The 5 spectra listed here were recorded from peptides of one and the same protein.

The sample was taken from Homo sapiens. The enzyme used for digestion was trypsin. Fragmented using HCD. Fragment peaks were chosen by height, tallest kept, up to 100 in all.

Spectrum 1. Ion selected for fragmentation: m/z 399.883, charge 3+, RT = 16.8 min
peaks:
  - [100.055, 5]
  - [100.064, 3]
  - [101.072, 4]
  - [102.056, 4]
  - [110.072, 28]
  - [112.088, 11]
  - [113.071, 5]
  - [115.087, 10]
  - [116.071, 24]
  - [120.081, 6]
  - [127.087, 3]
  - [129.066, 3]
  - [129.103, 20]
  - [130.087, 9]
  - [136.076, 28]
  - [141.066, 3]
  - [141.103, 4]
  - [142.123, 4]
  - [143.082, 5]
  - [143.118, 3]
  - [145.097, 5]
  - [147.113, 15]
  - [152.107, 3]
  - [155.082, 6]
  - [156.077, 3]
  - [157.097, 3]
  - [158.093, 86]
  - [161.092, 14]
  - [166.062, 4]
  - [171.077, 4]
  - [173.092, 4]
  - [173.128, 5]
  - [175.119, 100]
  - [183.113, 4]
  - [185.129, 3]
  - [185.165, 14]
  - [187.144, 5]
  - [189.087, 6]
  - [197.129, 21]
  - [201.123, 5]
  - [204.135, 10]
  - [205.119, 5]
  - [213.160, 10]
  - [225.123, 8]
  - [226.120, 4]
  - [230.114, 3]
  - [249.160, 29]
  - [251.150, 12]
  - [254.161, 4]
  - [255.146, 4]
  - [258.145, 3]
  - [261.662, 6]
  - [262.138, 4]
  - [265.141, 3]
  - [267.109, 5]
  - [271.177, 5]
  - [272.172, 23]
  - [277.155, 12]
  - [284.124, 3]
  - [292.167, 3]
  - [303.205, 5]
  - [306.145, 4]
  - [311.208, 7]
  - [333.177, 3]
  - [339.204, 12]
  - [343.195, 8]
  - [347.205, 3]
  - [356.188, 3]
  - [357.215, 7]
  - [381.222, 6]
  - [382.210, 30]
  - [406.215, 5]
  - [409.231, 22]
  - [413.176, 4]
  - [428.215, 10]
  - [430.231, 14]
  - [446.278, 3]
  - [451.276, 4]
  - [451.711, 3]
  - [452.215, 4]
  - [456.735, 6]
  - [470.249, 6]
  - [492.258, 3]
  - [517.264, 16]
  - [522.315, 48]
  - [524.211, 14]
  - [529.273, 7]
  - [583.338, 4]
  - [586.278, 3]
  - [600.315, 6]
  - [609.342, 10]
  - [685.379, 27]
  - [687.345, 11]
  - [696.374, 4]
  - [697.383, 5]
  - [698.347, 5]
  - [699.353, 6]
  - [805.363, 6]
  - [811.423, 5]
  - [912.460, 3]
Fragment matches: 175.119 [y(1) +R]; 347.205 [y(3) +TA]; 446.278 [y(4) +V]; 583.338 [y(5) +H]; 292.167 [y(5)^2+]; 697.383 [y(6) +N]; 811.423 [y(8) +GG]; 406.215 [y(8)^2+]; 912.460 [y(9) +T]; 456.735 [y(9)^2+]; 492.258 [y(10)^2+ +A]; 158.093 [y(1)-NH3]; 197.129 [b(2)-H2O]; 187.144 [a(2)]; 230.114 [ATG internal]; 110.072 [immonium H]; 112.088 [immonium R-NH3]
Leading candidate: LTATGGNHVTAR (confidence 99%)

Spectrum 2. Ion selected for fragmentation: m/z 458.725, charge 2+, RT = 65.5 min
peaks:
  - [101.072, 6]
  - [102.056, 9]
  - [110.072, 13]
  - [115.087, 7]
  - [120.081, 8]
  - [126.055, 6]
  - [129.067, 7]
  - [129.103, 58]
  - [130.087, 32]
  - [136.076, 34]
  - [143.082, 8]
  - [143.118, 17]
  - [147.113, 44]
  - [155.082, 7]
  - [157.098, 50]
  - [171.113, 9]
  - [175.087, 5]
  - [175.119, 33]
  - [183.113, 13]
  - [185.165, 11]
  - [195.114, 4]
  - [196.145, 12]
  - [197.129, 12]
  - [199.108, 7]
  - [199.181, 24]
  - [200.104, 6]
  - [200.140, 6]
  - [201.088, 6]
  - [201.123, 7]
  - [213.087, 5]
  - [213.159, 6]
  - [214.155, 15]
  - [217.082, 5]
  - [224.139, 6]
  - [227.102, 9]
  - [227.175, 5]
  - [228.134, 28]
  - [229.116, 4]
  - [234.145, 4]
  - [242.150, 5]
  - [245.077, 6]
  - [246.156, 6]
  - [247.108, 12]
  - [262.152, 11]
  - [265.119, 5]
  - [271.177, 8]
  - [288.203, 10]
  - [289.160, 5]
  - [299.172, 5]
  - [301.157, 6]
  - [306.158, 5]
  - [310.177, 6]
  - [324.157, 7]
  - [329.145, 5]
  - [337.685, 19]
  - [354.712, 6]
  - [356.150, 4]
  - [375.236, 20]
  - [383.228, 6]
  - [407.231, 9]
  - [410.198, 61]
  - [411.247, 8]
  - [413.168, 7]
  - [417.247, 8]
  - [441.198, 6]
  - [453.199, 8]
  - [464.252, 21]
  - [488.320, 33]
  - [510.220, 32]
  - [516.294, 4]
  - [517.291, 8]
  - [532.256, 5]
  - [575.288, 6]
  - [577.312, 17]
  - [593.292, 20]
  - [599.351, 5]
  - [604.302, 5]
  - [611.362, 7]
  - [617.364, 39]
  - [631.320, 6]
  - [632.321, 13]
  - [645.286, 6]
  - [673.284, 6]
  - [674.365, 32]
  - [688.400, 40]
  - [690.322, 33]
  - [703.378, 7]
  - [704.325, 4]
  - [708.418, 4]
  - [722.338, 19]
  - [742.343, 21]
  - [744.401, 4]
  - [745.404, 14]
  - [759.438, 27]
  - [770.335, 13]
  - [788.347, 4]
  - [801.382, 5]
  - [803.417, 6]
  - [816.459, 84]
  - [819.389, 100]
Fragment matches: 147.113 [y(1) +K]; 310.177 [y(2) +Y]; 407.231 [y(3) +P]; 464.252 [y(4) +G]; 593.292 [y(5) +E]; 722.338 [y(6) +E]; 819.389 [y(7) +P]; 410.198 [y(7)^2+]; 195.114 [b(2) +PP]; 324.157 [b(3) +E]; 453.199 [b(4) +E]; 510.220 [b(5) +G]; 770.335 [b(7) +PY]; 129.103 [y(1)-H2O]; 130.087 [y(1)-NH3]; 575.288 [y(5)-H2O]; 704.325 [y(6)-H2O]; 801.382 [y(7)-H2O]; 742.343 [a(7)]; 413.168 [PEEG internal]; 673.284 [PEEGPY internal]; 102.056 [immonium E]; 136.076 [immonium Y]
Leading candidate: PPEEGPYK (confidence 99%)

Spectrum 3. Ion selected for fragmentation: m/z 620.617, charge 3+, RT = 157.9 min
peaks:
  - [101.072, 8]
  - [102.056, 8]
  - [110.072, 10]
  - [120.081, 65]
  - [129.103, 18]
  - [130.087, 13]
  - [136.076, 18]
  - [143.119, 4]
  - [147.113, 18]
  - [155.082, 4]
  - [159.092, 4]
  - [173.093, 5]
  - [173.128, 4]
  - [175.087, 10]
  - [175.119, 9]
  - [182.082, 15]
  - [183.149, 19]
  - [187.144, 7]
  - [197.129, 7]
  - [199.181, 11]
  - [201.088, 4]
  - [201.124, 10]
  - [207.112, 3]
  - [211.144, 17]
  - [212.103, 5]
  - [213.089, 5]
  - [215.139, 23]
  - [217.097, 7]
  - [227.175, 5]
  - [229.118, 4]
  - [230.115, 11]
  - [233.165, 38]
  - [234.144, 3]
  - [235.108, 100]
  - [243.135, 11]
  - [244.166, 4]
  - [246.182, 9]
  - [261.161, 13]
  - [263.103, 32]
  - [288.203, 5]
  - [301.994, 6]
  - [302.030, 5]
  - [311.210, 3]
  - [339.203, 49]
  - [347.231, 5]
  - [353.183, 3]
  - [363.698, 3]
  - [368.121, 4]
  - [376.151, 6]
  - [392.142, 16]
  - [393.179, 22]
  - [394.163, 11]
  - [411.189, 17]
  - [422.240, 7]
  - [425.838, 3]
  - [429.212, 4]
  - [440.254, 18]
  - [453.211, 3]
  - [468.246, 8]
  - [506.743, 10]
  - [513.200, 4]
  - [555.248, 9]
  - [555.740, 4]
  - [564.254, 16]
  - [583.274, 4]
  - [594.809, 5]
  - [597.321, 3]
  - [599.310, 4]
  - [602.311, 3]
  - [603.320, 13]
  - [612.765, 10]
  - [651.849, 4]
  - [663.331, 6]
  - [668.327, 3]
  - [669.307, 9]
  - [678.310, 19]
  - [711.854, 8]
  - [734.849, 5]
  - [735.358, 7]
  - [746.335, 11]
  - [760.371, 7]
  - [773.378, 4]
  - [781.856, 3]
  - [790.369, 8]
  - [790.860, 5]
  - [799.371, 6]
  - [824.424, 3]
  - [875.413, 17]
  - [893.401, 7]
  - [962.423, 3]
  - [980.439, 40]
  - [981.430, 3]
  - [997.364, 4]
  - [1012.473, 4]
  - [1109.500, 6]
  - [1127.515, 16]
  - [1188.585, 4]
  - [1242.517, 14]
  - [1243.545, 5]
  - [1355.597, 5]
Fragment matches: 147.113 [y(1) +K]; 246.182 [y(2) +V]; 347.231 [y(3) +T]; 597.321 [y(5) +SY]; 875.413 [y(7) +DY]; 1012.473 [y(8) +H]; 506.743 [y(8)^2+]; 1127.515 [y(9) +N[Deamidated]]; 564.254 [y(9)^2+]; 1242.517 [y(10) +D]; 1355.597 [y(11) +I]; 678.310 [y(11)^2+]; 734.849 [y(12)^2+ +I]; 799.371 [y(13)^2+ +E]; 263.103 [b(2) +DF]; 392.142 [b(3) +E]; 129.103 [y(1)-H2O]; 130.087 [y(1)-NH3]; 429.212 [y(7)-H2O^2+]; 1109.500 [y(9)-H2O]; 555.248 [y(9)-H2O^2+]; 555.740 [y(9)-NH3^2+]; 612.765 [y(10)-H2O^2+]; 669.307 [y(11)-H2O^2+]; 790.369 [y(13)-H2O^2+]; 790.860 [y(13)-NH3^2+]; 235.108 [a(2)]; 173.128 [TV-CO internal]; 199.181 [II-CO internal]; 201.124 [TV internal]; 215.139 [EI-CO internal]; 227.175 [II internal]; 229.118 [ID internal]; 243.135 [EI internal]; 368.121 [DN[Deamidated]H internal]; 102.056 [immonium E]; 110.072 [immonium H]; 120.081 [immonium F]; 136.076 [immonium Y]
Leading candidate: DFEIIDN[Deamidated]HDYSYTVK (confidence 99%)

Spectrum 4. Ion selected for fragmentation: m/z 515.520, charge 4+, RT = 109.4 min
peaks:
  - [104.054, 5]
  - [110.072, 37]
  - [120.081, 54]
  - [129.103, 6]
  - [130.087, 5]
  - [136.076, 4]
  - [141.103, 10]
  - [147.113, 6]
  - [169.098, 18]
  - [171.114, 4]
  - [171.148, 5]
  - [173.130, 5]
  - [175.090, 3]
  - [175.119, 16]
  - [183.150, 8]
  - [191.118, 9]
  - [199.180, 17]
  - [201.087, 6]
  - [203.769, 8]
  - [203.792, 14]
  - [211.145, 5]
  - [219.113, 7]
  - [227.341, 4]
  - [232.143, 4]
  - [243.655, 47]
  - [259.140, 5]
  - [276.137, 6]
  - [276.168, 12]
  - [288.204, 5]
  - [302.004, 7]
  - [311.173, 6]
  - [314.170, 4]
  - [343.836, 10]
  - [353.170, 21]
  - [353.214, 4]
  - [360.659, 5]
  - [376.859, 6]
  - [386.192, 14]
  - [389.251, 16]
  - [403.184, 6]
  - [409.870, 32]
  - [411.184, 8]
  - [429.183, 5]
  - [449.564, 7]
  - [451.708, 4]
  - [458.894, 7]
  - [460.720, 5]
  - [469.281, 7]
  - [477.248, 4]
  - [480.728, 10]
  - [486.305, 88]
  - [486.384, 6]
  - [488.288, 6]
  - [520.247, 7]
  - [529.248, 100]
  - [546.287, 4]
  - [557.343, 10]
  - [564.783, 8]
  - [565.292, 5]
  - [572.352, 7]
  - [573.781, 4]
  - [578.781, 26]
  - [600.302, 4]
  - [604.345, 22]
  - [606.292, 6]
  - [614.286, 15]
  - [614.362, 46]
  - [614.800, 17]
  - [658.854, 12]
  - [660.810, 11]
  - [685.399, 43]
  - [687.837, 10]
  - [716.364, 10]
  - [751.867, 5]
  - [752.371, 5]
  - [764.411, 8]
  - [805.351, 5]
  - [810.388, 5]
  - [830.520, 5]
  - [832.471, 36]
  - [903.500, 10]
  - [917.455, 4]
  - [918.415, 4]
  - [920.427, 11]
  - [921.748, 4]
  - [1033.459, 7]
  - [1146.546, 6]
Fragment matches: 175.119 [y(1) +R]; 276.168 [y(2) +T]; 389.251 [y(3) +I]; 486.305 [y(4) +P]; 243.655 [y(4)^2+]; 557.343 [y(5) +A]; 614.362 [y(6) +G]; 685.399 [y(7) +A]; 832.471 [y(8) +F]; 903.500 [y(9) +A]; 169.098 [b(2) +PA]; 429.183 [b(4) +ME]; 360.659 [b(7)^2+ +GPH]; 411.184 [b(8)^2+ +T]; 920.427 [b(9) +V]; 460.720 [b(9)^2+]; 529.248 [b(10)^2+ +H]; 353.170 [b(10)^3+]; 578.781 [b(11)^2+ +V]; 386.192 [b(11)^3+]; 409.870 [b(12)^3+ +A]; 687.837 [b(13)^2+ +F]; 458.894 [b(13)^3+]; 751.867 [b(15)^2+ +AG]; 259.140 [y(2)-NH3]; 469.281 [y(4)-NH3]; 451.708 [b(9)-H2O^2+]; 520.247 [b(10)-H2O^2+]; 141.103 [a(2)]; 171.114 [VA internal]; 183.150 [PI-CO internal]; 191.118 [AF-CO internal]; 211.145 [PI internal]; 219.113 [AF internal]; 276.137 [FAG internal]; 104.054 [immonium M]; 110.072 [immonium H]; 120.081 [immonium F]; 752.371 [b(15)^2+ isotope]
Leading candidate: PAMEGPHTVHVAFAGAPITR (confidence 99%)

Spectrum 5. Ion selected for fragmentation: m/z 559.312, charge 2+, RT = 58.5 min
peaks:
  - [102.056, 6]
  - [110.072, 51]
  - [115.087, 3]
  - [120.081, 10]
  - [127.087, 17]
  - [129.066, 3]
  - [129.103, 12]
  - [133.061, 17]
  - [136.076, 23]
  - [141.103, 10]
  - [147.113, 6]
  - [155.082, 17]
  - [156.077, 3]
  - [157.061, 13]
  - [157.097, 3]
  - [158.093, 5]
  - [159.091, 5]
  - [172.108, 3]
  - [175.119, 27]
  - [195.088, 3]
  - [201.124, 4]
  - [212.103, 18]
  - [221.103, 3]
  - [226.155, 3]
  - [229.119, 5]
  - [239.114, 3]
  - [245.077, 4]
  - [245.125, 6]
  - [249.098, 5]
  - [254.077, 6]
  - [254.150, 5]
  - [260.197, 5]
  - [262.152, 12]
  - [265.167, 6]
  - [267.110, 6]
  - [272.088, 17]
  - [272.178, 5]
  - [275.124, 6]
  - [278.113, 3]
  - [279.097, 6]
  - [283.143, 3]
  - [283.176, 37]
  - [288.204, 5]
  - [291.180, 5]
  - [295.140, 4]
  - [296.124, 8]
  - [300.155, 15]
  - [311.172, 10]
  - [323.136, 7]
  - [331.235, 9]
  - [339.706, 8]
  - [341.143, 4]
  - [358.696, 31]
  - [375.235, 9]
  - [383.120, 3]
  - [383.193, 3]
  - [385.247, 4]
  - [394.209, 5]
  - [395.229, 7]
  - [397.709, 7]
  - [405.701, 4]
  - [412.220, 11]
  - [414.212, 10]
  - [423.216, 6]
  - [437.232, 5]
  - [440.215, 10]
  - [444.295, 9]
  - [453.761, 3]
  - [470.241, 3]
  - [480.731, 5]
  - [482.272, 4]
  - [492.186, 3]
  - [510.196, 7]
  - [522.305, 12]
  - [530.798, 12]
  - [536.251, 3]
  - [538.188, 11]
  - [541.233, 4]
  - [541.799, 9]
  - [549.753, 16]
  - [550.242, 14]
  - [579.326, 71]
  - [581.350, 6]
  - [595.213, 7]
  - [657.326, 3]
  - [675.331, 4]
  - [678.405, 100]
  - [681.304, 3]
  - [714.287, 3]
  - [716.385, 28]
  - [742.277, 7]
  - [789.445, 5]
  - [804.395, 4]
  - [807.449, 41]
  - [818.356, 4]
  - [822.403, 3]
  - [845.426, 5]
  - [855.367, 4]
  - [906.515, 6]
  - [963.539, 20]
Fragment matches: 175.119 [y(1) +R]; 288.204 [y(2) +L]; 444.295 [y(4) +GV]; 581.350 [y(5) +H]; 291.180 [y(5)^2+]; 678.405 [y(6) +P]; 339.706 [y(6)^2+]; 807.449 [y(7) +E]; 906.515 [y(8) +V]; 453.761 [y(8)^2+]; 963.539 [y(9) +G]; 482.272 [y(9)^2+]; 530.798 [y(10)^2+ +P]; 155.082 [b(2) +GP]; 212.103 [b(3) +G]; 311.172 [b(4) +V]; 440.215 [b(5) +E]; 158.093 [y(1)-NH3]; 789.445 [y(7)-H2O]; 127.087 [a(2)]; 283.176 [a(4)]; 412.220 [a(5)]; 254.150 [PGV internal]; 383.193 [PGVE internal]; 102.056 [immonium E]; 110.072 [immonium H]
Leading candidate: GPGVEPHGVLR (confidence 99%)

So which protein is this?
Filamin-C (FLNC, Q14315).